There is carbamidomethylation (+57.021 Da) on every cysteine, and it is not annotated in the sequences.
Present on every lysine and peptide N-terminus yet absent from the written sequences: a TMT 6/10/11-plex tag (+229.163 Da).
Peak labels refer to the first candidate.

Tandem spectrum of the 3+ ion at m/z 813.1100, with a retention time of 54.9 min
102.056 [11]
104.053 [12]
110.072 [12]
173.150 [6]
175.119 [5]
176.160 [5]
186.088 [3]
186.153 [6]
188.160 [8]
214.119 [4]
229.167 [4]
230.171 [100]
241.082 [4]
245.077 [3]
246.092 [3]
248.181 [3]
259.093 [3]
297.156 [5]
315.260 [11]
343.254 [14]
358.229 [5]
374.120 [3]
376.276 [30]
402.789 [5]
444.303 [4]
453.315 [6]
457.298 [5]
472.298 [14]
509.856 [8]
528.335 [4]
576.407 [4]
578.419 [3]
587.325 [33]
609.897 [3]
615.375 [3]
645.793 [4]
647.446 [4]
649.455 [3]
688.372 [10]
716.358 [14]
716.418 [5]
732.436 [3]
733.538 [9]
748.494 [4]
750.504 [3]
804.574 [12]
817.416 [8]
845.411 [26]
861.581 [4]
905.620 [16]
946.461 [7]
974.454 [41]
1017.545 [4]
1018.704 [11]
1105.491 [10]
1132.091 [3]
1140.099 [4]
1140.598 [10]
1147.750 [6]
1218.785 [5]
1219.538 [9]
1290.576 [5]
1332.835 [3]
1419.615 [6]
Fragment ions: imm(E) at 102.06 | imm(M) at 104.05 | internal NA at 186.09 | tag ion at 230.17 | internal EE-H2O at 241.08 | internal ED at 245.08 | internal MN at 246.09 | internal EE at 259.09 | a1+ at 315.26 | b1+ at 343.25 | internal EDE at 374.12 | y1+ at 376.28 | y3++ at 402.79 | a2+ at 444.30 | y4++ at 453.32 | b2+ at 472.30 | y5++ at 509.86 | b3+ at 587.33 | y7++ at 609.90 | y9++ at 732.44 | y2+ at 733.54 | y3+ at 804.57 | a5+ at 817.42 | b5+ at 845.41 | y4+ at 905.62 | a6+ at 946.46 | b6+ at 974.45 | y5+ at 1018.70 | b7+ at 1105.49 | y6+ at 1147.75 | y7+ at 1218.79 | b8+ at 1219.54 | b9+ at 1290.58 | y8+ at 1332.84 | b10+ at 1419.62
Candidates:
1. LEDEEEMNAELTAKK (very strong)
Elemental formula: C96[13C]12H180N21[15N]3O36S | Theoretical neutral mass: 2436.3026 Da | Precursor mass error: +2.3 ppm | Explained intensity: 74% | Bond coverage: 13 of 14 | Order taken from the database: none

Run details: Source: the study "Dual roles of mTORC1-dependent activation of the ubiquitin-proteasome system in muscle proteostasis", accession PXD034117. Species sampled: Mus musculus. Recorded for this sample: material: skeletal muscle. Proteins were subjected to digestion with trypsin. Acquired on Q Exactive HF.